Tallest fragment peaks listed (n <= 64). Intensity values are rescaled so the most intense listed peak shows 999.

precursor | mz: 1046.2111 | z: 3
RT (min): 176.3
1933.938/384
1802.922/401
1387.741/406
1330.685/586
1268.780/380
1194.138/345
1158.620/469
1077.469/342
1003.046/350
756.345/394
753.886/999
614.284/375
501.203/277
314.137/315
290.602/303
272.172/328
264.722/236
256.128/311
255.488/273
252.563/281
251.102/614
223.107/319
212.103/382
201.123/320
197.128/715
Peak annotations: 753.886 y13(2+); 1158.620 y21(2+); 1194.138 y22(2+) +A; 1330.685 y25(2+) +SGE; 251.102 b2 +SY; 223.107 a2
Likeliest peptide: SYILSGEAGLVVNIVDASNPDRNLYLTSR (low)
Precursor neutral mass: 3135.611 Da

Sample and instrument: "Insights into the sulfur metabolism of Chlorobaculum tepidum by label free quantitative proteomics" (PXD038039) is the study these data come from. This sample is of Chlorobaculum tepidum TLS origin. Proteins were subjected to digestion with trypsin. Peptides were fragmented with HCD.